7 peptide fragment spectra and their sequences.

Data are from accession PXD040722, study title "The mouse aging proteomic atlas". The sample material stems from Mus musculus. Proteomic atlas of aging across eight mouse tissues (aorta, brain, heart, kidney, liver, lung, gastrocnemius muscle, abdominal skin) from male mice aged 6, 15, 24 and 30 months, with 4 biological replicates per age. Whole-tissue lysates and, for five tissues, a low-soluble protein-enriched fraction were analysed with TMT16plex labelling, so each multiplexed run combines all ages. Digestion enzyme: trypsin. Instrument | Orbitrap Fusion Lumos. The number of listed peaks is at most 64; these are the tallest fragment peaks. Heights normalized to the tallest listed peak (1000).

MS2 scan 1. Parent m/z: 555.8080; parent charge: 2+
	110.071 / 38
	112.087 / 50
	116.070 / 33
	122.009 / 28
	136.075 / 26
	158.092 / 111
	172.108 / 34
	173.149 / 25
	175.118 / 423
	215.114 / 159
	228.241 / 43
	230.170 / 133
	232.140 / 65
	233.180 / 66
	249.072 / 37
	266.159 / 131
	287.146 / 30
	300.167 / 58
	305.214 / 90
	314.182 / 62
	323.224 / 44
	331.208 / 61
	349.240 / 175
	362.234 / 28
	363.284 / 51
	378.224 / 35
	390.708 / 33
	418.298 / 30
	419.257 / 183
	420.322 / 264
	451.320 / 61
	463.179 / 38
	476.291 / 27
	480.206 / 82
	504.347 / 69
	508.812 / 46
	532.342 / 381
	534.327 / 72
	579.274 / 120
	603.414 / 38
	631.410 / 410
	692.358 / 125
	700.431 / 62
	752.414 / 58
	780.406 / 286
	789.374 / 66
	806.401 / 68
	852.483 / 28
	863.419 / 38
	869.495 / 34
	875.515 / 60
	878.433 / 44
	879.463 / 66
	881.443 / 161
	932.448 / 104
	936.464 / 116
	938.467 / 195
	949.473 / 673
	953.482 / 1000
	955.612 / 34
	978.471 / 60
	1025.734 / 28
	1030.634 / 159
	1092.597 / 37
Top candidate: [+304.2071]-NIVC[+45.9877]VGR (90%)
Matched peaks:
	110.071 / 38 (unassigned)
	112.087 / 50 (immonium R-NH3)
	116.070 / 33 (unassigned)
	122.009 / 28 (unassigned)
	136.075 / 26 (unassigned)
	158.092 / 111 (y1-NH3)
	172.108 / 34 (unassigned)
	173.149 / 25 (unassigned)
	175.118 / 423 (y1)
	215.114 / 159 (y2-NH3)
	228.241 / 43 (unassigned)
	230.170 / 133 (unassigned)
	232.140 / 65 (y2)
	233.180 / 66 (unassigned)
	249.072 / 37 (unassigned)
	266.159 / 131 (unassigned)
	287.146 / 30 (unassigned)
	300.167 / 58 (unassigned)
	305.214 / 90 (tag ion)
	314.182 / 62 (y3-NH3)
	323.224 / 44 (unassigned)
	331.208 / 61 (y3)
	349.240 / 175 (unassigned)
	362.234 / 28 (unassigned)
	363.284 / 51 (unassigned)
	378.224 / 35 (unassigned)
	390.708 / 33 (unassigned)
	418.298 / 30 (unassigned)
	419.257 / 183 (b1)
	420.322 / 264 (unassigned)
	451.320 / 61 (unassigned)
	463.179 / 38 (y4-NH3)
	476.291 / 27 (unassigned)
	480.206 / 82 (y4)
	504.347 / 69 (a2)
	508.812 / 46 (unassigned)
	532.342 / 381 (b2)
	534.327 / 72 (unassigned)
	579.274 / 120 (y5)
	603.414 / 38 (a3)
	631.410 / 410 (b3)
	692.358 / 125 (y6)
	700.431 / 62 (unassigned)
	752.414 / 58 (a4)
	780.406 / 286 (b4)
	789.374 / 66 (unassigned)
	806.401 / 68 (unassigned)
	852.483 / 28 (unassigned)
	863.419 / 38 (unassigned)
	869.495 / 34 (unassigned)
	875.515 / 60 (unassigned)
	878.433 / 44 (unassigned)
	879.463 / 66 (unassigned)
	881.443 / 161 (unassigned)
	932.448 / 104 (unassigned)
	936.464 / 116 (unassigned)
	938.467 / 195 (unassigned)
	949.473 / 673 (unassigned)
	953.482 / 1000 (unassigned)
	955.612 / 34 (unassigned)
	978.471 / 60 (unassigned)
	1025.734 / 28 (unassigned)
	1030.634 / 159 (unassigned)
	1092.597 / 37 (unassigned)

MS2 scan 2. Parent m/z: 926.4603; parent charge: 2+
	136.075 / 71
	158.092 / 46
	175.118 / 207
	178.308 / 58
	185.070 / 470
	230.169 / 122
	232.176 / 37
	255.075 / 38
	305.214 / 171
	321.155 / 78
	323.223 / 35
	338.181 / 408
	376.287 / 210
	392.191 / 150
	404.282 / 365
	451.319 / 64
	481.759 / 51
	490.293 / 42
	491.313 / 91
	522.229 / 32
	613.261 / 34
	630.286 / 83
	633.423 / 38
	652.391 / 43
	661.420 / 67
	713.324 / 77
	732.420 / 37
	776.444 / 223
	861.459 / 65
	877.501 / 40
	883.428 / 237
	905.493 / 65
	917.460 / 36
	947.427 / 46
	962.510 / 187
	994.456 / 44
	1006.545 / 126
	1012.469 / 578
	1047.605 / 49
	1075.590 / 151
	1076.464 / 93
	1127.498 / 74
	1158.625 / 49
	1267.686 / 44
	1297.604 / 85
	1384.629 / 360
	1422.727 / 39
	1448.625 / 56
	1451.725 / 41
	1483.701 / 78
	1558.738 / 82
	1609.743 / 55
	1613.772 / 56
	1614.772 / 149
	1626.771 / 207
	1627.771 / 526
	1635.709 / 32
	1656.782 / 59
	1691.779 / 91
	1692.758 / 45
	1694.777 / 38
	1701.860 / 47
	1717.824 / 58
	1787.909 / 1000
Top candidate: (tmtpro)-VSGLDEGLM(ox)YEYR (99%)
Chemical formula: C75[13C]7H127N17[15N]2O27S; Precursor mass error: +0.8 ppm; Bond coverage: 10 of 12
Matched peaks:
	136.075 / 71 (immonium Y)
	158.092 / 46 (y1-NH3)
	175.118 / 207 (y1)
	178.308 / 58 (unassigned)
	185.070 / 470 (unassigned)
	230.169 / 122 (unassigned)
	232.176 / 37 (unassigned)
	255.075 / 38 (unassigned)
	305.214 / 171 (tag ion)
	321.155 / 78 (y2-NH3)
	323.223 / 35 (unassigned)
	338.181 / 408 (y2)
	376.287 / 210 (a1)
	392.191 / 150 (unassigned)
	404.282 / 365 (b1)
	451.319 / 64 (unassigned)
	481.759 / 51 (unassigned)
	490.293 / 42 (unassigned)
	491.313 / 91 (b2)
	522.229 / 32 (unassigned)
	613.261 / 34 (y4-NH3)
	630.286 / 83 (y4)
	633.423 / 38 (a4)
	652.391 / 43 (unassigned)
	661.420 / 67 (b4)
	713.324 / 77 (y5-CH4SO)
	732.420 / 37 (unassigned)
	776.444 / 223 (b5)
	861.459 / 65 (unassigned)
	877.501 / 40 (unassigned)
	883.428 / 237 (y7-CH4SO)
	905.493 / 65 (b6)
	917.460 / 36 (prec-H2O++)
	947.427 / 46 (y7)
	962.510 / 187 (b7)
	994.456 / 44 (unassigned)
	1006.545 / 126 (unassigned)
	1012.469 / 578 (y8-CH4SO)
	1047.605 / 49 (unassigned)
	1075.590 / 151 (b8)
	1076.464 / 93 (y8)
	1127.498 / 74 (y9-CH4SO)
	1158.625 / 49 (b9-CH4SO)
	1267.686 / 44 (unassigned)
	1297.604 / 85 (y11-CH4SO)
	1384.629 / 360 (y12-CH4SO)
	1422.727 / 39 (unassigned)
	1448.625 / 56 (y12)
	1451.725 / 41 (unassigned)
	1483.701 / 78 (unassigned)
	1558.738 / 82 (unassigned)
	1609.743 / 55 (unassigned)
	1613.772 / 56 (unassigned)
	1614.772 / 149 (unassigned)
	1626.771 / 207 (unassigned)
	1627.771 / 526 (unassigned)
	1635.709 / 32 (unassigned)
	1656.782 / 59 (unassigned)
	1691.779 / 91 (unassigned)
	1692.758 / 45 (unassigned)
	1694.777 / 38 (unassigned)
	1701.860 / 47 (unassigned)
	1717.824 / 58 (unassigned)
	1787.909 / 1000 (unassigned)

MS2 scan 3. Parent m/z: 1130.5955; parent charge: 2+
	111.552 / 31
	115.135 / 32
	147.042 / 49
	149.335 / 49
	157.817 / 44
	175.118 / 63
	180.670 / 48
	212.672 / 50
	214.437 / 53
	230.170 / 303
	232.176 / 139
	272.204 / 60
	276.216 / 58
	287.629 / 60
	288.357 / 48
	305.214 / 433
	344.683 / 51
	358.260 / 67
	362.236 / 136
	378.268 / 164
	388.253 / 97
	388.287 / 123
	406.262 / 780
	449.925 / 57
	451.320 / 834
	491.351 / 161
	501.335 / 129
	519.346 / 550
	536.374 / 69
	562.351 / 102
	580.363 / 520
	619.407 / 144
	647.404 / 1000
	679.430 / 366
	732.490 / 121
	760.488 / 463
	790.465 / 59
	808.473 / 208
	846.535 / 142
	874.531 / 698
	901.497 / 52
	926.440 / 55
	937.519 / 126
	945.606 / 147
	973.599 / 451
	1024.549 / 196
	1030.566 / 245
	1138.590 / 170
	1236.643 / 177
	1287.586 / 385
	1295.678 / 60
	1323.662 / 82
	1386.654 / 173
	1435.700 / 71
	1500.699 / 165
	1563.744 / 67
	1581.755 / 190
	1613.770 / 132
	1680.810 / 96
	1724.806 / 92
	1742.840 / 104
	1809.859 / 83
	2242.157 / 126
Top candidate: [+304.2071]-TIQLNVC[+45.9877]NSEEVEK[+304.2071] (90%)
Matched peaks:
	111.552 / 31 (unassigned)
	115.135 / 32 (unassigned)
	147.042 / 49 (unassigned)
	149.335 / 49 (unassigned)
	157.817 / 44 (unassigned)
	175.118 / 63 (unassigned)
	180.670 / 48 (unassigned)
	212.672 / 50 (unassigned)
	214.437 / 53 (unassigned)
	230.170 / 303 (unassigned)
	232.176 / 139 (unassigned)
	272.204 / 60 (unassigned)
	276.216 / 58 (unassigned)
	287.629 / 60 (unassigned)
	288.357 / 48 (unassigned)
	305.214 / 433 (tag ion)
	344.683 / 51 (unassigned)
	358.260 / 67 (unassigned)
	362.236 / 136 (unassigned)
	378.268 / 164 (a1)
	388.253 / 97 (unassigned)
	388.287 / 123 (unassigned)
	406.262 / 780 (b1)
	449.925 / 57 (unassigned)
	451.320 / 834 (y1)
	491.351 / 161 (a2)
	501.335 / 129 (b2-H2O)
	519.346 / 550 (b2)
	536.374 / 69 (unassigned)
	562.351 / 102 (y2-H2O)
	580.363 / 520 (y2)
	619.407 / 144 (a3)
	647.404 / 1000 (b3)
	679.430 / 366 (y3)
	732.490 / 121 (a4)
	760.488 / 463 (b4)
	790.465 / 59 (y4-H2O)
	808.473 / 208 (y4)
	846.535 / 142 (a5)
	874.531 / 698 (b5)
	901.497 / 52 (unassigned)
	926.440 / 55 (unassigned)
	937.519 / 126 (y5)
	945.606 / 147 (a6)
	973.599 / 451 (b6)
	1024.549 / 196 (y6)
	1030.566 / 245 (unassigned)
	1138.590 / 170 (y7)
	1236.643 / 177 (b8)
	1287.586 / 385 (y8)
	1295.678 / 60 (a9)
	1323.662 / 82 (b9)
	1386.654 / 173 (y9)
	1435.700 / 71 (unassigned)
	1500.699 / 165 (y10)
	1563.744 / 67 (b11-H2O)
	1581.755 / 190 (b11)
	1613.770 / 132 (y11)
	1680.810 / 96 (b12)
	1724.806 / 92 (y12-NH3)
	1742.840 / 104 (unassigned)
	1809.859 / 83 (b13)
	2242.157 / 126 (unassigned)

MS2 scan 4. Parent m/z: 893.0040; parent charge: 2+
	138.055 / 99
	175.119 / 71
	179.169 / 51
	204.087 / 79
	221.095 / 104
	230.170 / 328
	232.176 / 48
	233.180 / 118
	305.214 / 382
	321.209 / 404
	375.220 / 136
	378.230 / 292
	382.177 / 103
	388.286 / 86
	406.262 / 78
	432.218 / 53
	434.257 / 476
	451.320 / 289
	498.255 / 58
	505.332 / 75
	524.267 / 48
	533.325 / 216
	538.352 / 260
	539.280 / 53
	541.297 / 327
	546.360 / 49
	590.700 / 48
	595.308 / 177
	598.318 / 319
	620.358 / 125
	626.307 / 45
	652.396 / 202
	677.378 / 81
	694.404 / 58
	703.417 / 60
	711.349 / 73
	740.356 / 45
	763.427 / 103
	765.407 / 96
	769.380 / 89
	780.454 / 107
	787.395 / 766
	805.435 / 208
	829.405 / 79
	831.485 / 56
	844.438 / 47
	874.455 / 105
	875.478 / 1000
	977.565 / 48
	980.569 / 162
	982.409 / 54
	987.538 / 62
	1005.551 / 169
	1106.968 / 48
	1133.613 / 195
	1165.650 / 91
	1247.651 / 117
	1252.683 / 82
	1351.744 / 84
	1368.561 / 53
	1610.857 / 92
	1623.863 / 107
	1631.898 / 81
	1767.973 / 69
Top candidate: (tmtpro)-EVSGQSLQNSK(tmtpro) (99%)
Chemical formula: C63[13C]14H131N17[15N]4O26; Precursor mass error: +0.5 ppm; Bond coverage: 9 of 10
Matched peaks:
	138.055 / 99 (unassigned)
	175.119 / 71 (unassigned)
	179.169 / 51 (unassigned)
	204.087 / 79 (unassigned)
	221.095 / 104 (unassigned)
	230.170 / 328 (unassigned)
	232.176 / 48 (unassigned)
	233.180 / 118 (unassigned)
	305.214 / 382 (tag ion)
	321.209 / 404 (unassigned)
	375.220 / 136 (unassigned)
	378.230 / 292 (unassigned)
	382.177 / 103 (unassigned)
	388.286 / 86 (unassigned)
	406.262 / 78 (a1)
	432.218 / 53 (unassigned)
	434.257 / 476 (b1)
	451.320 / 289 (y1)
	498.255 / 58 (unassigned)
	505.332 / 75 (a2)
	524.267 / 48 (unassigned)
	533.325 / 216 (b2)
	538.352 / 260 (y2)
	539.280 / 53 (unassigned)
	541.297 / 327 (unassigned)
	546.360 / 49 (unassigned)
	590.700 / 48 (unassigned)
	595.308 / 177 (unassigned)
	598.318 / 319 (unassigned)
	620.358 / 125 (b3)
	626.307 / 45 (unassigned)
	652.396 / 202 (y3)
	677.378 / 81 (b4)
	694.404 / 58 (unassigned)
	703.417 / 60 (unassigned)
	711.349 / 73 (unassigned)
	740.356 / 45 (unassigned)
	763.427 / 103 (y4-NH3)
	765.407 / 96 (unassigned)
	769.380 / 89 (unassigned)
	780.454 / 107 (y4)
	787.395 / 766 (unassigned)
	805.435 / 208 (b5)
	829.405 / 79 (unassigned)
	831.485 / 56 (unassigned)
	844.438 / 47 (unassigned)
	874.455 / 105 (b6-H2O)
	875.478 / 1000 (unassigned)
	977.565 / 48 (unassigned)
	980.569 / 162 (y6)
	982.409 / 54 (unassigned)
	987.538 / 62 (b7-H2O)
	1005.551 / 169 (b7)
	1106.968 / 48 (unassigned)
	1133.613 / 195 (b8)
	1165.650 / 91 (y8)
	1247.651 / 117 (b9)
	1252.683 / 82 (y9)
	1351.744 / 84 (y10)
	1368.561 / 53 (unassigned)
	1610.857 / 92 (unassigned)
	1623.863 / 107 (unassigned)
	1631.898 / 81 (unassigned)
	1767.973 / 69 (unassigned)

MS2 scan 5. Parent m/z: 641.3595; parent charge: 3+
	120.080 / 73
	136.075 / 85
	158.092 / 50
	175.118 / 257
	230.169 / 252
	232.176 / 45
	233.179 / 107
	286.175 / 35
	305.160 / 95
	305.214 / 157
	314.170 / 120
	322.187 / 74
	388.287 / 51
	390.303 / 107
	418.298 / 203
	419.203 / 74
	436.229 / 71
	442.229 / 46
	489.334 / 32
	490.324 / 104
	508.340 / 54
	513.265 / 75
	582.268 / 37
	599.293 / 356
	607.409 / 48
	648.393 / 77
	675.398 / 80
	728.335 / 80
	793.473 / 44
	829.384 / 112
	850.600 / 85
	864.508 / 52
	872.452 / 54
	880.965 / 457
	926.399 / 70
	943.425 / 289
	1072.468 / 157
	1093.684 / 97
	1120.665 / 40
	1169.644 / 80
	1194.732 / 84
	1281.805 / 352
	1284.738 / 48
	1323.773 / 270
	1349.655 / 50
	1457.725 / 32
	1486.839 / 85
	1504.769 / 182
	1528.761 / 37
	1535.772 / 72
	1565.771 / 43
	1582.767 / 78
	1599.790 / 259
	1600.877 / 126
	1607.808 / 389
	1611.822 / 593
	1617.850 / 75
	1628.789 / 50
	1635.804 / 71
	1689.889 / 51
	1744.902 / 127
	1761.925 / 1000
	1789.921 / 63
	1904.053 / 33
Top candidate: (tmtpro)-LK(tmtpro)ENTEYNFR (99%)
Chemical formula: C74[13C]14H138N18[15N]4O25; Precursor mass error: +0.6 ppm; Bond coverage: 9 of 9
Matched peaks:
	120.080 / 73 (immonium F)
	136.075 / 85 (immonium Y)
	158.092 / 50 (y1-NH3)
	175.118 / 257 (y1)
	230.169 / 252 (unassigned)
	232.176 / 45 (unassigned)
	233.179 / 107 (unassigned)
	286.175 / 35 (unassigned)
	305.160 / 95 (y2-NH3)
	305.214 / 157 (tag ion)
	314.170 / 120 (unassigned)
	322.187 / 74 (y2)
	388.287 / 51 (unassigned)
	390.303 / 107 (a1)
	418.298 / 203 (b1)
	419.203 / 74 (y3-NH3)
	436.229 / 71 (y3)
	442.229 / 46 (unassigned)
	489.334 / 32 (unassigned)
	490.324 / 104 (b3++)
	508.340 / 54 (unassigned)
	513.265 / 75 (unassigned)
	582.268 / 37 (y4-NH3)
	599.293 / 356 (y4)
	607.409 / 48 (unassigned)
	648.393 / 77 (unassigned)
	675.398 / 80 (unassigned)
	728.335 / 80 (y5)
	793.473 / 44 (unassigned)
	829.384 / 112 (y6)
	850.600 / 85 (b2)
	864.508 / 52 (unassigned)
	872.452 / 54 (unassigned)
	880.965 / 457 (unassigned)
	926.399 / 70 (y7-NH3)
	943.425 / 289 (y7)
	1072.468 / 157 (y8)
	1093.684 / 97 (b4)
	1120.665 / 40 (unassigned)
	1169.644 / 80 (unassigned)
	1194.732 / 84 (b5)
	1281.805 / 352 (unassigned)
	1284.738 / 48 (unassigned)
	1323.773 / 270 (b6)
	1349.655 / 50 (unassigned)
	1457.725 / 32 (unassigned)
	1486.839 / 85 (b7)
	1504.769 / 182 (y9)
	1528.761 / 37 (unassigned)
	1535.772 / 72 (unassigned)
	1565.771 / 43 (unassigned)
	1582.767 / 78 (unassigned)
	1599.790 / 259 (unassigned)
	1600.877 / 126 (b8)
	1607.808 / 389 (unassigned)
	1611.822 / 593 (unassigned)
	1617.850 / 75 (unassigned)
	1628.789 / 50 (unassigned)
	1635.804 / 71 (unassigned)
	1689.889 / 51 (unassigned)
	1744.902 / 127 (unassigned)
	1761.925 / 1000 (unassigned)
	1789.921 / 63 (unassigned)
	1904.053 / 33 (unassigned)

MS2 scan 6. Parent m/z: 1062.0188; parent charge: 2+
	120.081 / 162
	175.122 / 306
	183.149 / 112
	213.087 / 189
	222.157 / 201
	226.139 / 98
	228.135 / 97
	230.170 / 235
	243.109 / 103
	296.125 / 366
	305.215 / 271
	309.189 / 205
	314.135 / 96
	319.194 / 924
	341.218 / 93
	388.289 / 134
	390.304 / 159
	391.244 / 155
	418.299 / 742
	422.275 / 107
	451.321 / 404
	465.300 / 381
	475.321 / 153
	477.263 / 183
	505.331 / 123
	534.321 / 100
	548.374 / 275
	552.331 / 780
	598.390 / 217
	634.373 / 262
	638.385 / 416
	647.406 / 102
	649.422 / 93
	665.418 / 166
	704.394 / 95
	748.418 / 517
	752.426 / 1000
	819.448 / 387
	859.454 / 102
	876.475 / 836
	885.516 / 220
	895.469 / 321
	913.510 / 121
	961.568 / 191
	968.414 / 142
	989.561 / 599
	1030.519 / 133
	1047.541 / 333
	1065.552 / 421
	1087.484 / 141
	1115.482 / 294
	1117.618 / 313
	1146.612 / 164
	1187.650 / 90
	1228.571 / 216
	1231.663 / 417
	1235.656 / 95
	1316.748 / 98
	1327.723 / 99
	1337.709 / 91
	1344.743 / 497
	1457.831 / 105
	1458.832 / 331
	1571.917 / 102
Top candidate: [+304.2071]-GDLNDC[+45.9877]FIPC[+45.9877]TPK[+304.2071] (90%)
Matched peaks:
	120.081 / 162 (immonium F)
	175.122 / 306 (unassigned)
	183.149 / 112 (unassigned)
	213.087 / 189 (unassigned)
	222.157 / 201 (unassigned)
	226.139 / 98 (unassigned)
	228.135 / 97 (unassigned)
	230.170 / 235 (unassigned)
	243.109 / 103 (unassigned)
	296.125 / 366 (unassigned)
	305.215 / 271 (tag ion)
	309.189 / 205 (unassigned)
	314.135 / 96 (unassigned)
	319.194 / 924 (unassigned)
	341.218 / 93 (unassigned)
	388.289 / 134 (unassigned)
	390.304 / 159 (unassigned)
	391.244 / 155 (unassigned)
	418.299 / 742 (unassigned)
	422.275 / 107 (unassigned)
	451.321 / 404 (y1)
	465.300 / 381 (unassigned)
	475.321 / 153 (unassigned)
	477.263 / 183 (b2)
	505.331 / 123 (unassigned)
	534.321 / 100 (unassigned)
	548.374 / 275 (y2)
	552.331 / 780 (unassigned)
	598.390 / 217 (unassigned)
	634.373 / 262 (unassigned)
	638.385 / 416 (unassigned)
	647.406 / 102 (unassigned)
	649.422 / 93 (y3)
	665.418 / 166 (unassigned)
	704.394 / 95 (b4)
	748.418 / 517 (unassigned)
	752.426 / 1000 (unassigned)
	819.448 / 387 (unassigned)
	859.454 / 102 (unassigned)
	876.475 / 836 (unassigned)
	885.516 / 220 (unassigned)
	895.469 / 321 (y5)
	913.510 / 121 (unassigned)
	961.568 / 191 (unassigned)
	968.414 / 142 (b6)
	989.561 / 599 (unassigned)
	1030.519 / 133 (unassigned)
	1047.541 / 333 (unassigned)
	1065.552 / 421 (unassigned)
	1087.484 / 141 (a7)
	1115.482 / 294 (b7)
	1117.618 / 313 (unassigned)
	1146.612 / 164 (unassigned)
	1187.650 / 90 (unassigned)
	1228.571 / 216 (b8)
	1231.663 / 417 (unassigned)
	1235.656 / 95 (unassigned)
	1316.748 / 98 (unassigned)
	1327.723 / 99 (unassigned)
	1337.709 / 91 (unassigned)
	1344.743 / 497 (unassigned)
	1457.831 / 105 (unassigned)
	1458.832 / 331 (unassigned)
	1571.917 / 102 (unassigned)

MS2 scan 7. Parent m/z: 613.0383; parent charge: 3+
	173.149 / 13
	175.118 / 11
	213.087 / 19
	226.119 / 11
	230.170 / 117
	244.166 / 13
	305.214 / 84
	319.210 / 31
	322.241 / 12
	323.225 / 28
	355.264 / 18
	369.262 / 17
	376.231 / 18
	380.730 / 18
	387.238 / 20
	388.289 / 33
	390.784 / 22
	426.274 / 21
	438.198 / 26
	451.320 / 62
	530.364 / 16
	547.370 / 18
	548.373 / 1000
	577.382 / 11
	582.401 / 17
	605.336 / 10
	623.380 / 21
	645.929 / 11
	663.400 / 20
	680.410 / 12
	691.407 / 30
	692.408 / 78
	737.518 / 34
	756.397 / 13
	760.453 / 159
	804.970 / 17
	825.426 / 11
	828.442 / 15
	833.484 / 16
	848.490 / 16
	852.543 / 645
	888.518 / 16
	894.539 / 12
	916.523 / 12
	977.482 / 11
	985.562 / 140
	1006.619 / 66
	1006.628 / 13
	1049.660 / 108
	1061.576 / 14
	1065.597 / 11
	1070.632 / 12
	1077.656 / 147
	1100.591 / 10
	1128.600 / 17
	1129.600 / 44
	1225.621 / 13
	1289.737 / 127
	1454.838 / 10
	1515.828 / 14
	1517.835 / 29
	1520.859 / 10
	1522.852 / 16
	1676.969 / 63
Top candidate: (tmtpro)-K(tmtpro)DPGAPDPK(tmtpro) (99%)
Chemical formula: C64[13C]21H140N14[15N]6O23; Precursor mass error: +0.2 ppm; Bond coverage: 8 of 8
Matched peaks:
	173.149 / 13 (unassigned)
	175.118 / 11 (unassigned)
	213.087 / 19 (int. DP)
	226.119 / 11 (int. PGA)
	230.170 / 117 (unassigned)
	244.166 / 13 (unassigned)
	305.214 / 84 (tag ion)
	319.210 / 31 (unassigned)
	322.241 / 12 (unassigned)
	323.225 / 28 (unassigned)
	355.264 / 18 (unassigned)
	369.262 / 17 (b1++)
	376.231 / 18 (unassigned)
	380.730 / 18 (y4++)
	387.238 / 20 (unassigned)
	388.289 / 33 (unassigned)
	390.784 / 22 (unassigned)
	426.274 / 21 (unassigned)
	438.198 / 26 (int. PGAPD)
	451.320 / 62 (y1)
	530.364 / 16 (y2-H2O)
	547.370 / 18 (unassigned)
	548.373 / 1000 (y2)
	577.382 / 11 (unassigned)
	582.401 / 17 (unassigned)
	605.336 / 10 (unassigned)
	623.380 / 21 (unassigned)
	645.929 / 11 (unassigned)
	663.400 / 20 (y3)
	680.410 / 12 (unassigned)
	691.407 / 30 (unassigned)
	692.408 / 78 (unassigned)
	737.518 / 34 (b1)
	756.397 / 13 (unassigned)
	760.453 / 159 (y4)
	804.970 / 17 (unassigned)
	825.426 / 11 (unassigned)
	828.442 / 15 (unassigned)
	833.484 / 16 (unassigned)
	848.490 / 16 (unassigned)
	852.543 / 645 (b2)
	888.518 / 16 (y6)
	894.539 / 12 (unassigned)
	916.523 / 12 (unassigned)
	977.482 / 11 (unassigned)
	985.562 / 140 (y7)
	1006.619 / 66 (b4)
	1006.628 / 13 (unassigned)
	1049.660 / 108 (a5)
	1061.576 / 14 (unassigned)
	1065.597 / 11 (unassigned)
	1070.632 / 12 (unassigned)
	1077.656 / 147 (b5)
	1100.591 / 10 (y8)
	1128.600 / 17 (unassigned)
	1129.600 / 44 (unassigned)
	1225.621 / 13 (unassigned)
	1289.737 / 127 (b7)
	1454.838 / 10 (unassigned)
	1515.828 / 14 (unassigned)
	1517.835 / 29 (unassigned)
	1520.859 / 10 (unassigned)
	1522.852 / 16 (unassigned)
	1676.969 / 63 (unassigned)